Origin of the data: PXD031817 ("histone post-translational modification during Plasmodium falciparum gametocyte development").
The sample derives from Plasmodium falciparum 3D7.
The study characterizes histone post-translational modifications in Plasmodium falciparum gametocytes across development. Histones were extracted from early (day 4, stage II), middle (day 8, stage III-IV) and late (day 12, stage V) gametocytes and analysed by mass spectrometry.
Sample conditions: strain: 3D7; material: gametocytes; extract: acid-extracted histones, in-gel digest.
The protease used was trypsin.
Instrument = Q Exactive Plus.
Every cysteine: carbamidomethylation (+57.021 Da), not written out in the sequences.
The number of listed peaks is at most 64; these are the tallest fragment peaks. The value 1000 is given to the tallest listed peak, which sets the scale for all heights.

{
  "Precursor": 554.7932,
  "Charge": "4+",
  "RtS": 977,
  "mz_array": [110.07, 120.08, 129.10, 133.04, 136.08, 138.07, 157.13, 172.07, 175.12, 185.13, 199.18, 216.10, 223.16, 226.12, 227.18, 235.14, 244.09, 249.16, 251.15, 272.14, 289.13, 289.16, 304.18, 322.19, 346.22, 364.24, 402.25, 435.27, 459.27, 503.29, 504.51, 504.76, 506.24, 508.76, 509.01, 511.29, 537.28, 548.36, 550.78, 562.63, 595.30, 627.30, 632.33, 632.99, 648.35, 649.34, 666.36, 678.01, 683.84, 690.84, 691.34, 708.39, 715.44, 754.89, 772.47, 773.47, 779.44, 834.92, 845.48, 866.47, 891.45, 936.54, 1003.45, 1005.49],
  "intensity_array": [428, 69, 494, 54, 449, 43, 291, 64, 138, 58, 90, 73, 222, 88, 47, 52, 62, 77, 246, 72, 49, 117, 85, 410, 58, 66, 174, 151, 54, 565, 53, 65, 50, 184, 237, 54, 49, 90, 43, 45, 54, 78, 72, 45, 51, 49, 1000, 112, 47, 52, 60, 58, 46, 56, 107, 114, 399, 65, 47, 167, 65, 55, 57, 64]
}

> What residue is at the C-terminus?
Residue: arginine (R).

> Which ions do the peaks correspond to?
175.12 = y1, 289.16 = y2, 402.25 = y3, 503.29 = y4, 666.36 = y5, 779.44 = y6, 511.29 = y8++, 690.84 = y11++, 754.89 = y12++, 891.45 = y14++, 632.33 = y15+++, 678.01 = y16+++, 508.76 = y16++++, 185.13 = b2, 322.19 = b3, 435.27 = b4, 548.36 = b5, 708.39 = b6, 272.14 = y2-NH3, 648.35 = y5-H2O, 649.34 = y5-NH3, 304.18 = b3-H2O, 157.13 = a2, 199.18 = int IL-CO, 223.16 = int LH-CO, 227.18 = int IL, 251.15 = int LH, 289.13 = int CK, 364.24 = int LHI, 110.07 = imm(H), 133.04 = imm(C(cam)), 136.08 = imm(Y), 509.01 = y16++++ M+1

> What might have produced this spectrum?
1) ALHILCKDEDNKLYTINR [0.99]